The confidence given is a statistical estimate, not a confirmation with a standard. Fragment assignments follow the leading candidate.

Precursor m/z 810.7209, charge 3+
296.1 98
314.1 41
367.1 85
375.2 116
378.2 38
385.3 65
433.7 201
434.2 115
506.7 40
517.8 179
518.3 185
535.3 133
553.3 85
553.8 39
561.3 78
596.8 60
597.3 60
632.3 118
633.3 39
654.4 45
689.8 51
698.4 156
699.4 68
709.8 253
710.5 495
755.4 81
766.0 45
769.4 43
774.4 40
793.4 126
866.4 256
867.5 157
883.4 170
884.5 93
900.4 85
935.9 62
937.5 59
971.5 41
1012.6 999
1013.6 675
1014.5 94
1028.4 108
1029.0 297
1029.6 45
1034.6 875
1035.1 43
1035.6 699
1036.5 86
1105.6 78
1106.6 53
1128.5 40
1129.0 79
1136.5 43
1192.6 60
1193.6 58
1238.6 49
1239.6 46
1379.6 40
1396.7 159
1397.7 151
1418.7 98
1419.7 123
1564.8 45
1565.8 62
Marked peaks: {"y3": 375.2, "y7++": 385.3, "y8++": 433.7, "y10++": 517.8, "b2": 535.3, "y11++": 553.3, "y5": 561.3, "y12++": 596.8, "y6": 632.3, "y6 13C": 633.3, "b10-H2O++": 689.8, "b3": 698.4, "b3 13C": 699.4, "y14++": 709.8, "b4": 755.4, "y7": 769.4, "y8": 866.4, "y8 13C": 867.5, "b5": 883.4, "b5 13C": 884.5, "b14++": 900.4, "y9": 937.5, "b16++": 971.5, "b6": 1012.6, "b6 13C": 1013.6, "b17++": 1028.4, "y10": 1034.6, "y11": 1105.6, "y11 13C": 1106.6, "b19++": 1128.5, "y12": 1192.6, "b8": 1238.6, "b8 13C": 1239.6, "b10-NH3": 1379.6, "b10": 1396.7, "b10 13C": 1397.7, "y14": 1418.7, "b12": 1564.8}
Sequences that fit:
1. (tmtpro)-TEYGQEPESAPAPHAADAER [0.99]
Molecular formula: C97[13C]7H157N27[15N]2O38
Mass error: -0.5 ppm
Explained intensity: 66%
Bonds covered: 16 of 19
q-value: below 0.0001
From protein: histidine kinase (KY5_5718c, A0A291QGU8)
Location: 850-869
Stretches of unproven order: T1-E2, P7-E8, A18-E19

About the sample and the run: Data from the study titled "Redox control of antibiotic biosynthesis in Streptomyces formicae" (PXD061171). Origin (species): Streptomyces formicae. Sample conditions: material: whole-cell biomass; medium: SFM agar; time: 5 days growth. Digestion protease: trypsin. The fragmentation method was CID, and the measurements were made on Orbitrap Eclipse. Expect fragment mass errors of up to 0.5 m/z.